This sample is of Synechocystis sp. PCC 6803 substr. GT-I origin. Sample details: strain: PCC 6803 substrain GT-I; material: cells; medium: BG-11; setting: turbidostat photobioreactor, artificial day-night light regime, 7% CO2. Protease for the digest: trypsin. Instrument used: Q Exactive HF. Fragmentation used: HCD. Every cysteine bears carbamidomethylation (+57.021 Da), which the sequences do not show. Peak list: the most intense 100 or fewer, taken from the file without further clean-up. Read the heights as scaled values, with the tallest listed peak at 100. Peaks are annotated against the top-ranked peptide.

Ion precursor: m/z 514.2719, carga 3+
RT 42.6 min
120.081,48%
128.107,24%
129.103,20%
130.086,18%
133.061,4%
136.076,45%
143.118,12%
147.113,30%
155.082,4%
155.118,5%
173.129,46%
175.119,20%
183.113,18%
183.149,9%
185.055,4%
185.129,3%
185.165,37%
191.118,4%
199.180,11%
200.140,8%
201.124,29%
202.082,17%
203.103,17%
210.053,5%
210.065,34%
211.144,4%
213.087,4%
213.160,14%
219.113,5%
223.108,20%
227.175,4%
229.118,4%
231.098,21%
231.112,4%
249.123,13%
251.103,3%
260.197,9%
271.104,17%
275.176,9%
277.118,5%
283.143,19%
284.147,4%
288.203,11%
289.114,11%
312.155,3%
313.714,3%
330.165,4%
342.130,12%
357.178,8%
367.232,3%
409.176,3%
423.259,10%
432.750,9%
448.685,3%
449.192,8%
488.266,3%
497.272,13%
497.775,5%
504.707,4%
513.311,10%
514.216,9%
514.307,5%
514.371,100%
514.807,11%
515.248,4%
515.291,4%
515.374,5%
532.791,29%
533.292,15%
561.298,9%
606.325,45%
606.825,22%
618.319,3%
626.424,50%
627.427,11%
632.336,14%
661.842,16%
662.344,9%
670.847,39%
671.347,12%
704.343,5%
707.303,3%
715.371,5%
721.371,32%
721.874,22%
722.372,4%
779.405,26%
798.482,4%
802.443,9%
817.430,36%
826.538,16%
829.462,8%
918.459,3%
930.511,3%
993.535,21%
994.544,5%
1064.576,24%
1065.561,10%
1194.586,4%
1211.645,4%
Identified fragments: 147.113 y1 | 260.197 y2 | 423.259 y3 | 432.750 y7++ | 993.535 y8 | 497.272 y8++ | 1064.576 y9 | 532.791 y9++ | 1211.645 y10 | 606.325 y10++ | 670.847 y11++ | 721.371 y12++ | 201.124 b2 | 330.165 b3 | 129.103 y1-H2O | 130.086 y1-NH3 | 488.266 y8-H2O++ | 661.842 y11-H2O++ | 183.113 b2-H2O | 312.155 b3-H2O | 173.129 a2 | 191.118 internal FA-CO | 203.103 internal TE-CO | 213.087 internal TE-H2O | 219.113 internal FA | 231.098 internal TE | 249.123 internal EF-CO | 277.118 internal EF | 120.081 immonium F | 136.076 immonium Y | 497.775 y8++ M+1 | 533.292 y9++ M+1 | 606.825 y10++ M+1 | 662.344 y11-H2O++ M+1 | 671.347 y11++ M+1 | 721.874 y12++ M+1 | 722.372 y12++ M+2 | 994.544 y8 M+1
Peptide matches:
1. VTEFAQ[Deamidated]GLRDYLK	very strong
Modified residues: deamidation on Q6
Calculated mass: 1539.7933 Da
Bonds covered: 9 of 12
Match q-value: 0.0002
Observed mass: 1539.794 Da